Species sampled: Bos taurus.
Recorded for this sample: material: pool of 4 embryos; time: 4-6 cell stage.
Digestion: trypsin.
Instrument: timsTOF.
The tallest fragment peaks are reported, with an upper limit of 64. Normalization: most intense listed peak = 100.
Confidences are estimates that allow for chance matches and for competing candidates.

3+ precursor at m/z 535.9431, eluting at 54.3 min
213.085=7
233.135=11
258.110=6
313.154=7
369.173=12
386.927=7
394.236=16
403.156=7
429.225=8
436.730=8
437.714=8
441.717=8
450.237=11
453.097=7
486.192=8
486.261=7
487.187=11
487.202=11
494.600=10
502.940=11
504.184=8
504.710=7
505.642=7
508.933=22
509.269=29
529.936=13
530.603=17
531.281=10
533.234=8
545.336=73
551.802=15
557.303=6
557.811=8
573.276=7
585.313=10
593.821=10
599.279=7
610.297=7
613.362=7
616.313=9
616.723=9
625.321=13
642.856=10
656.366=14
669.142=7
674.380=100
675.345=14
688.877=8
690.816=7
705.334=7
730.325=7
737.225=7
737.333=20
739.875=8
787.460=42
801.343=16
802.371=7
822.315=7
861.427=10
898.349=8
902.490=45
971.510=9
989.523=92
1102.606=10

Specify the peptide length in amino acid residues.
Length: 13 residues.

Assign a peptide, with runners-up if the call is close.
QEVM[+15.9949]ISDLEERLK
Match confidence: secure

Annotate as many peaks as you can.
{"258.110": "b2", "394.236": "y6++", "486.261": "y8-H2O++", "487.187": "b4-NH3", "487.202": "int(DLEE)", "529.936": "p-H2O+++", "545.336": "y4", "551.802": "y9++", "599.279": "b5-H2O", "616.313": "y10-H2O++", "625.321": "y10++", "656.366": "y5-H2O", "674.380": "y5", "787.460": "y6", "801.343": "b7-H2O", "902.490": "y7", "971.510": "y8-H2O", "989.523": "y8", "1102.606": "y9"}